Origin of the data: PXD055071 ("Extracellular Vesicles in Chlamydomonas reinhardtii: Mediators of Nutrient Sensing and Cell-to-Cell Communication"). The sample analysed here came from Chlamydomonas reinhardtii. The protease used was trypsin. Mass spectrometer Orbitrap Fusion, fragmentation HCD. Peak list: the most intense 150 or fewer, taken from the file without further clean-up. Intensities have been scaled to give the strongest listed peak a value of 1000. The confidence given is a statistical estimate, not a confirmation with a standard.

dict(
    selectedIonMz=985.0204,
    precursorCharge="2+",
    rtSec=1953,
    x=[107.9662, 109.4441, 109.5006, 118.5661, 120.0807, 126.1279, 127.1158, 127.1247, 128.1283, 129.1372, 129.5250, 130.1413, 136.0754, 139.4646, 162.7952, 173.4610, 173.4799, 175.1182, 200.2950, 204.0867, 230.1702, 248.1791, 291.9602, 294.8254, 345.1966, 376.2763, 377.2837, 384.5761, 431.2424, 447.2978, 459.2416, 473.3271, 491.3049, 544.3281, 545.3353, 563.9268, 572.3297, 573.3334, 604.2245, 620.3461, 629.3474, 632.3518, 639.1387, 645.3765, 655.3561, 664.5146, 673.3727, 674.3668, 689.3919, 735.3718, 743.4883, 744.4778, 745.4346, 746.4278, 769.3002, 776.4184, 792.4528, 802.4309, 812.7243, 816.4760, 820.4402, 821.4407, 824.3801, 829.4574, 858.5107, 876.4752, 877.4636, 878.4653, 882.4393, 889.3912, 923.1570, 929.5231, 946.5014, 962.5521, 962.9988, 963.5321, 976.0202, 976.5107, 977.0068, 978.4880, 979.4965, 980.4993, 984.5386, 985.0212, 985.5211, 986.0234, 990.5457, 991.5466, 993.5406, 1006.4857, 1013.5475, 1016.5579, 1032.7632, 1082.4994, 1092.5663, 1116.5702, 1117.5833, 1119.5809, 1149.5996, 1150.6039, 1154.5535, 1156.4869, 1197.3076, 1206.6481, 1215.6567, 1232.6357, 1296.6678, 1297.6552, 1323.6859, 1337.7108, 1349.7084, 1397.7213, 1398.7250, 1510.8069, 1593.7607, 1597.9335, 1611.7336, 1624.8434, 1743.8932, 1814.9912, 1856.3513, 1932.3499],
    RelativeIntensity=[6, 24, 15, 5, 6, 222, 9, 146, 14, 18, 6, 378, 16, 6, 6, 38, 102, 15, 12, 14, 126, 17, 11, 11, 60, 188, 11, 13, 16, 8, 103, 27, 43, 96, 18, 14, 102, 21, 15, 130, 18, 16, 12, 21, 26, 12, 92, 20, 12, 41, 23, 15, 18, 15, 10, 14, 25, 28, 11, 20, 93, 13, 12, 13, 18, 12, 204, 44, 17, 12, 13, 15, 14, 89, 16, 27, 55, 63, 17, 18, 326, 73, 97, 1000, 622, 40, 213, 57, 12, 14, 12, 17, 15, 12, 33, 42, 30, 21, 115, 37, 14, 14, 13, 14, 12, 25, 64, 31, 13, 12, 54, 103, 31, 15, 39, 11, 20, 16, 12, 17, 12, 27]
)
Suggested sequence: [TMT6plex]-DNITFGLPFDEDK[TMT6plex] (99%)
PTMs: a TMT 6/10/11-plex tag on the N-terminus and a TMT 6/10/11-plex tag on K13
Molecular formula: C84[13C]8H139N17[15N]2O28
Error: +0.8 ppm
Bonds covered: 12 of 12
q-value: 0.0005
Source protein: Putative ABC transporter (CrMRP2, Q50JT7)
Residues: 501-513
Fragment matches: 120.0807 is Imm-F, 126.1279 is reporter, 127.1247 is reporter, 128.1283 is reporter, 129.1372 is reporter, 130.1413 is reporter, 230.1702 is tag ion, 345.1966 is b(1), 376.2763 is y(1), 431.2424 is a(2), 459.2416 is b(2), 491.3049 is y(2), 544.3281 is a(3), 545.3353 is a(3) iso1, 572.3297 is b(3), 573.3334 is b(3) iso1, 604.2245 is int(PFDED), 620.3461 is y(3), 645.3765 is a(4), 655.3561 is b(4)-H2O, 673.3727 is b(4), 735.3718 is y(4), 802.4309 is b(5)-H2O, 820.4402 is b(5), 821.4407 is b(5) iso1, 877.4636 is b(6), 878.4653 is b(6) iso1, 882.4393 is y(5), 962.5521 is a(7), 976.0202 is precursor-H2O++, 979.4965 is y(6), 980.4993 is y(6) iso1, 985.0212 is precursor++, 985.5211 is precursor++ iso1, 986.0234 is precursor++ iso2, 990.5457 is b(7), 991.5466 is b(7) iso1, 1092.5663 is y(7), 1149.5996 is y(8), 1150.6039 is y(8) iso1, 1296.6678 is y(9), 1349.7084 is b(10), 1397.7213 is y(10), 1398.7250 is y(10) iso1, 1510.8069 is y(11), 1593.7607 is b(12), 1624.8434 is y(12)